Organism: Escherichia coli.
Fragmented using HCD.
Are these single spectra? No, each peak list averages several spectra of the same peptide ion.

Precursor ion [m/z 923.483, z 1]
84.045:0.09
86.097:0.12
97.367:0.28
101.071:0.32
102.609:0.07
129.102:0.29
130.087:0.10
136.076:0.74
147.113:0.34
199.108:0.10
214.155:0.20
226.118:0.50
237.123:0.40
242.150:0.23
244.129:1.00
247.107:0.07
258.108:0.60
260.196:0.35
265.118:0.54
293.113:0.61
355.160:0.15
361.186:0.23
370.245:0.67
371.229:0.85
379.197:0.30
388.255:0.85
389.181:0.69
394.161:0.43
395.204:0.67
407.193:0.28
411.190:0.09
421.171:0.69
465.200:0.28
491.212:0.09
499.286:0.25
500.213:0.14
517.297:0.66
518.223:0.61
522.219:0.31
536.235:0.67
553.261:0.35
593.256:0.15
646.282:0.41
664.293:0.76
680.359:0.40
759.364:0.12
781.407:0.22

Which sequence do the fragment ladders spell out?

The precursor at m/z 923.483, charge 1+, has a neutral mass of 922.476 Da.

y ladder, starting at 19.018 for water plus a proton, read from the C-terminus:
y1 147.113: +128.095 = K
y2 260.196: +113.083 = L/I
y3 388.255: +128.059 = Q
y4 517.297: +129.042 = E
y5 680.359: +163.062 = Y
y6 781.407: +101.048 = T
Mass difference, last y ion to MH+: 142.08 = a gap consistent with A + A

b fragments, read from the N-terminus, starting with one proton (1.007):
b? 244.129: +243.122 = a gap consistent with D + K, or R + S
b? 407.193: +163.064 = Y
b? 536.235: +129.042 = E
b? 664.293: +128.058 = Q
Spacing between the final b ion and MH+ minus water: 241.18 = a gap consistent with K + L/I

Result: <142.08>TYEQLK, incomplete where a mass is shown. Mass does not tell L from I, so L stands for either.

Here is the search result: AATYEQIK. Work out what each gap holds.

- AA: calculated 142.074, observed 142.08
Its calculated mass is 922.476 Da, and the precursor gives 922.476.

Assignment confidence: 0.99
Fragment annotation:
y1 147.11
y2 260.20
y3 388.26
y4 517.30
y5 680.36
y6 781.41
b3 244.13
b4 407.19
b5 536.24
b6 664.29
y1-18 129.10
y3-18 370.25
y4-18 499.29
b4-18 389.18
b5-18 518.22
b6-18 646.28
b7-18 759.36
a4 379.20
internal-QI-28 214.16
internal-TY-28 237.12
internal-QI 242.15
internal-TY-18 247.11
internal-EQ 258.11
internal-TY 265.12
internal-YE 293.11
internal-TYE 394.16
internal-YEQ 421.17
internal-ATYE 465.20
internal-TYEQ 522.22
imm E-18 84.05
imm L/I 86.10
imm Q 101.07
imm Y 136.08